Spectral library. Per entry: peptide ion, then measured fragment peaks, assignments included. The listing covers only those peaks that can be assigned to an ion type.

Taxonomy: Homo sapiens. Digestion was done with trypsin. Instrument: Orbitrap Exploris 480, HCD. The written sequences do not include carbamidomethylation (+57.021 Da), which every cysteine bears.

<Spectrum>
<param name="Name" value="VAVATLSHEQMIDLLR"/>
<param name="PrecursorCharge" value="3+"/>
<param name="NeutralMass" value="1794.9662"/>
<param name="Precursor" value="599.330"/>
<mz>143.118 171.113 175.119 201.123 225.098 229.119 270.182 272.160 401.287 516.315 577.803 621.319 629.397 677.859 728.385 754.898 760.440 763.903 813.439 848.954 871.471 888.498 1017.540 1154.599 1241.631</mz>
<abundance>0.946 1.000 0.284 0.153 0.104 0.092 0.113 0.079 0.211 0.172 0.318 0.316 0.106 0.176 0.284 0.185 0.161 0.589 0.369 0.222 0.084 0.287 0.474 0.307 0.399</abundance>
<ion>"a2" "b2" "y1" "LS internal" "SH internal" "ID internal" "b3" "VAT internal" "y3" "y4" "y9++" "y10++" "y5" "y11++" "y12++" "b14++" "y6" "y13++" "y14++" "y15++" "y7-NH3" "y7" "y8" "y9" "y10"</ion>
</Spectrum>
Match confidence: 99%

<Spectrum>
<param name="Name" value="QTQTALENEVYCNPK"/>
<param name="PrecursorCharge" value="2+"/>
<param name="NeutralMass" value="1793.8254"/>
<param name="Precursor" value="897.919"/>
<mz>129.102 212.103 213.087 226.155 230.114 244.166 340.162 341.146 358.172 358.209 441.209 442.194 512.245 513.229 518.240 681.302 774.360 780.376 888.913 909.416 1023.457 1152.499 1265.582 1336.621 1437.668 1533.661 1565.723</mz>
<abundance>0.127 0.386 0.127 0.137 0.362 0.518 0.162 0.124 0.134 0.251 0.123 0.273 0.136 0.220 0.409 0.701 0.136 0.316 0.576 0.170 0.795 1.000 0.981 0.578 0.676 0.130 0.200</abundance>
<ion>"y1-H2O" "b2-H2O" "b2-NH3" "y2-H2O" "b2" "y2" "b3-H2O" "b3-NH3" "b3" "y3" "b4-H2O" "b4-NH3" "b5-H2O" "b5-NH3" "y4" "y5" "y13-H2O++" "y6" "p-H2O++" "y7" "y8" "y9" "y10" "y11" "y12" "b13-H2O" "y13"</ion>
</Spectrum>
Match confidence: 99%

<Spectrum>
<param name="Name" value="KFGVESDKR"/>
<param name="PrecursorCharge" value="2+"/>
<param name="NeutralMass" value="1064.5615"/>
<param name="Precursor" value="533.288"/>
<mz>120.081 158.092 175.119 276.171 303.215 505.273 524.774 634.318 733.386 763.364 790.407 937.477</mz>
<abundance>0.052 0.059 1.000 0.057 0.690 0.138 0.111 0.179 0.049 0.256 0.624 0.625</abundance>
<ion>"imm. F" "y1-NH3" "y1" "b2" "y2" "y4" "p-NH3++" "y5" "y6" "b7" "y7" "y8"</ion>
</Spectrum>
Match confidence: 99%

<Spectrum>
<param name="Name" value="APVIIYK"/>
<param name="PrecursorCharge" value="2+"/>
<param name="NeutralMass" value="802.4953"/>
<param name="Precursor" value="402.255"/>
<mz>129.102 130.086 136.076 141.103 147.113 169.097 292.166 310.177 310.212 326.243 366.737 423.260 423.297 536.344 635.413 732.465</mz>
<abundance>0.593 0.299 0.399 0.625 0.533 0.377 0.081 0.708 0.327 0.101 1.000 0.250 0.164 0.623 0.680 0.279</abundance>
<ion>"y1-H2O" "y1-NH3" "imm. Y" "a2" "y1" "b2" "y2-H2O" "y2" "PVI internal" "VII internal" "y6++" "y3" "PVII internal" "y4" "y5" "y6"</ion>
</Spectrum>
Match confidence: 99%

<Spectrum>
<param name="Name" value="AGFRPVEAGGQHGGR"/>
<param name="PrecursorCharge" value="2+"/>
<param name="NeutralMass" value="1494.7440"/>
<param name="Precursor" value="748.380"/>
<mz>120.081 157.109 175.120 289.162 415.211 432.236 532.767 602.300 632.815 661.325 668.322 675.350 739.367 739.869 757.401 828.434 867.446 868.404 942.481 1047.501 1064.525 1070.542 1321.638</mz>
<abundance>0.166 0.075 0.186 0.067 0.110 0.420 0.127 0.117 0.100 0.104 0.126 0.083 0.499 0.971 0.165 0.052 0.098 0.116 0.050 0.113 1.000 0.206 0.132</abundance>
<ion>"imm. F" "y1-H2O" "y1" "y3" "b4-NH3" "b4" "y11++" "y12-NH3++" "b13++" "b14++" "y7" "y13-H2O++" "y8" "p-NH3++" "b7" "b8" "b9-H2O" "y9" "b10" "y11-NH3" "y11" "b11" "b14"</ion>
</Spectrum>
Match confidence: 99%

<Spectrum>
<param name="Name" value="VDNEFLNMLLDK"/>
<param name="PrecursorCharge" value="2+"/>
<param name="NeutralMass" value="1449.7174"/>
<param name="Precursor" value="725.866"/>
<mz>120.081 129.102 130.086 147.113 187.108 215.103 216.098 226.083 228.135 230.077 244.093 244.129 246.091 261.160 262.140 329.146 359.120 359.175 375.202 375.226 391.161 430.194 441.160 458.189 472.259 488.308 506.188 506.243 619.348 716.360 733.391 846.475 993.544 1104.579 1122.586 1219.605 1236.629 1334.630 1351.656</mz>
<abundance>0.508 0.222 0.097 0.270 0.318 0.447 0.131 0.145 0.082 0.200 0.285 0.049 0.089 0.053 0.382 0.241 0.196 0.258 0.061 0.368 0.127 0.084 0.052 0.167 0.102 0.289 0.060 0.075 0.240 0.065 0.644 1.000 0.983 0.071 0.250 0.073 0.251 0.105 0.308</abundance>
<ion>"imm. F" "y1-H2O" "y1-NH3" "y1" "a2" "b2" "NE-CO internal" "NE-H2O internal" "LN internal" "DN internal" "NE internal" "y2-H2O" "NM internal" "FL internal" "y2" "b3" "DNE internal" "LNM internal" "FLN internal" "y3" "NEF internal" "a4" "b4-NH3" "b4" "LNML internal" "y4" "DNEF internal" "FLNM internal" "y5" "y6-NH3" "y6" "y7" "y8" "y9-H2O" "y9" "y10-NH3" "y10" "y11-NH3" "y11"</ion>
</Spectrum>
Match confidence: 99%